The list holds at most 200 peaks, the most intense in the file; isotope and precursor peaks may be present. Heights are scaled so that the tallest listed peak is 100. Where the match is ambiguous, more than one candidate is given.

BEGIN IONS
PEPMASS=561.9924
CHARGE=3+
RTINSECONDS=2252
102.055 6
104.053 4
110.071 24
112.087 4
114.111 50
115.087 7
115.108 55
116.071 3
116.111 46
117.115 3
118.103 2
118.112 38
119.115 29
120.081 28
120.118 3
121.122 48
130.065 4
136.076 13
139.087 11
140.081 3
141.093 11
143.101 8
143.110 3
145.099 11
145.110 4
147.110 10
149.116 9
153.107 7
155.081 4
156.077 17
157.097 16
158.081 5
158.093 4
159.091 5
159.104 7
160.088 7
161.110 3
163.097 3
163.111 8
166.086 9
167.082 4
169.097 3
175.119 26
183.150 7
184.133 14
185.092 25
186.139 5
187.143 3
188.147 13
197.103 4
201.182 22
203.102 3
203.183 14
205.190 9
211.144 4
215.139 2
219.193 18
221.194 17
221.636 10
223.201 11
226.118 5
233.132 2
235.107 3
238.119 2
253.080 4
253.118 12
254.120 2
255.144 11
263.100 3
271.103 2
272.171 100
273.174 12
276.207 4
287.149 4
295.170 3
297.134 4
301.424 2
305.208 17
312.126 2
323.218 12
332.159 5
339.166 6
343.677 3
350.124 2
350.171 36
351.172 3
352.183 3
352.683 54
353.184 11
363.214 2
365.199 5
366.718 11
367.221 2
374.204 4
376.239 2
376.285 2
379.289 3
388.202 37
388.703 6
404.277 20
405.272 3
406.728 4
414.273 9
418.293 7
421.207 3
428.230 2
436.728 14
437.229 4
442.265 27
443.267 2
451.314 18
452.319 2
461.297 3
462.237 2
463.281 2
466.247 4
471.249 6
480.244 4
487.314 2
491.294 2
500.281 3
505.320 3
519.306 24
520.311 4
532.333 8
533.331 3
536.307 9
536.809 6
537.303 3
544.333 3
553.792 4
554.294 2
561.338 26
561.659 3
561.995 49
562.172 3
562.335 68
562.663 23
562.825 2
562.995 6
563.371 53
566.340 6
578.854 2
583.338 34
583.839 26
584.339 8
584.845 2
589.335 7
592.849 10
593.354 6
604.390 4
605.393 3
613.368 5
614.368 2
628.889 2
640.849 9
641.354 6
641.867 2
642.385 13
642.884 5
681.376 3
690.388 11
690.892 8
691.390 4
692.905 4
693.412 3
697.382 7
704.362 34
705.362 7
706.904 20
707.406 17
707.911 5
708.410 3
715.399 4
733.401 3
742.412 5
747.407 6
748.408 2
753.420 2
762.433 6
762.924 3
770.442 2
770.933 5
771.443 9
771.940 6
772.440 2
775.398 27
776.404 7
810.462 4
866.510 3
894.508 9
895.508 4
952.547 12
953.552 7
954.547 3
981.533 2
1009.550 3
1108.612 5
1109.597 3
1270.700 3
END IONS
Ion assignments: 102.055 imm(E), 112.087 imm(R-NH3), 114.111 reporter ion, 115.108 reporter ion, 116.111 reporter ion, 117.115 reporter ion, 118.103 reporter ion, 118.112 reporter ion, 119.115 reporter ion, 120.118 reporter ion, 121.122 reporter ion, 158.093 y1-NH3, 175.119 y1, 255.144 y2-NH3, 272.171 y2, 273.174 y2 M+1, 366.718 b4 2+, 367.221 b4 2+ M+1, 376.285 a1, 404.277 b1, 406.728 b5-NH3 2+, 463.281 b6-NH3 2+, 500.281 y4, 519.306 b2, 520.311 b2 M+1, 536.307 b7 2+, 536.809 b7 2+ M+1, 561.995 precursor 3+, 562.335 precursor 3+ M+1, 583.338 y10 2+, 583.839 y10 2+ M+1, 584.339 y10 2+ M+2, 584.845 y10 2+ M+3, 592.849 b8 2+, 593.354 b8 2+ M+1, 613.368 y5, 614.368 y5 M+1, 640.849 y11 2+, 641.354 y11 2+ M+1, 642.385 b9 2+, 642.884 b9 2+ M+1, 681.376 internal PLELVE, 706.904 b10 2+, 707.406 b10 2+ M+1, 707.911 b10 2+ M+2, 708.410 b10 2+ M+3, 715.399 b4-NH3, 742.412 y6, 952.547 y8, 953.552 y8 M+1, 954.547 y8 M+2
Assignment: (itraq8)-VN(deam)GRPLELVEPR
Match confidence: 99%
Chemical formula: C67[13C]7H126N21[15N]O22 | Share of listed intensity explained: 42% | Backbone bonds with an ion: 9 of 11 | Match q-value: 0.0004 | Protein match: Small ribosomal subunit protein uS9 (C7M84_022712, A0A3R7PES6) | Location: 88-99 | Observed mass: 1682.955 Da | Order not fixed by the main ion series: G3-R4, P5-L6

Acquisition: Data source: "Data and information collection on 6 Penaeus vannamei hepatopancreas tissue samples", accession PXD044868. The specimen is from Penaeus vannamei. Conditions of this sample: material: hepatopancreas; treatment: white spot syndrome virus infection; time: 12 h post infection. The proteins underwent trypsin digestion. Mass spectrometer: Q Exactive HF.